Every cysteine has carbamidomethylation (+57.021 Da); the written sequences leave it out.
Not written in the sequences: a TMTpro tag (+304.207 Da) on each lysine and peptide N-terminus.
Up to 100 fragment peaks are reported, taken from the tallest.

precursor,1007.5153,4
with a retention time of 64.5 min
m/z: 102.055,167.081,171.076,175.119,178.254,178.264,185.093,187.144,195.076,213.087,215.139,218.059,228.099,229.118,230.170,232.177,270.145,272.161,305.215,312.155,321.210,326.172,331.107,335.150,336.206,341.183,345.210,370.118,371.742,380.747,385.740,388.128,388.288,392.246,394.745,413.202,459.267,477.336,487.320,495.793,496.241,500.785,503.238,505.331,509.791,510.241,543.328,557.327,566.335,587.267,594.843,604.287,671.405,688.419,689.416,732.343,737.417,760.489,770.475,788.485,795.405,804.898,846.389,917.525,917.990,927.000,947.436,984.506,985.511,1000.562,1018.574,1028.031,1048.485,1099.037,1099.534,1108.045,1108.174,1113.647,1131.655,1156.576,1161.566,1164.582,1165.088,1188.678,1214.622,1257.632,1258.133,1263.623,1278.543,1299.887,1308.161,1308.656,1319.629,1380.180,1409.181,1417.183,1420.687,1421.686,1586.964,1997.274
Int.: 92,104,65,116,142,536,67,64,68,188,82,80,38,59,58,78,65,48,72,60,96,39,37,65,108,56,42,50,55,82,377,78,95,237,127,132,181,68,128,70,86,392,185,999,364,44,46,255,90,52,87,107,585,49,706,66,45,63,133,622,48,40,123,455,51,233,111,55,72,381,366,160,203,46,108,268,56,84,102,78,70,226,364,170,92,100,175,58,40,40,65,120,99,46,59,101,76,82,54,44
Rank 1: SLPSVETLGCTSVICSDKTGTLTTNQM[Oxidation]SVCR, probability 90%
PTMs: oxidation on M27 | Chemical formula: C153[13C]14H286N42[15N]4O59S4 | Calculated monoisotopic mass: 4026.0027 Da | Share of listed intensity explained: 47% | Bond coverage: 10 of 30 | Measured neutral mass: 4026.032 Da
Ion assignments:
ion	m/z
b2	505.33
b4	689.42
b5	788.49
b4-H2O	671.41
b6	917.53
b7-H2O	1000.56
b7	1018.57
b1	392.25
y9-CH4SO	1048.49
y4-H2O	503.24
b9	1188.68
b5-H2O	770.48
internal-PSVE	413.20
b2-H2O	487.32
y7-CH4SO	846.39
y1	175.12
y8-CH4SO	947.44
y10-H2O++	604.29
b8	1131.66
y12-CH4SO	1319.63
immonium E	102.06
b8-H2O	1113.65
y13-CH4SO M+1	1421.69
y13-CH4SO	1420.69
whole tag	305.22
y10-CH4SO	1161.57
a2	477.34
y6-CH4SO	732.34
y2	335.15
a5	760.49
internal-TLG	272.16

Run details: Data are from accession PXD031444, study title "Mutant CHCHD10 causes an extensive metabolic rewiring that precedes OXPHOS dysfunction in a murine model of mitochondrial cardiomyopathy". In terms of species, the sample is from Mus musculus. The sample: material: heart. The protease used was trypsin. Instrument used: Orbitrap Fusion Lumos. Fragmentation used: HCD.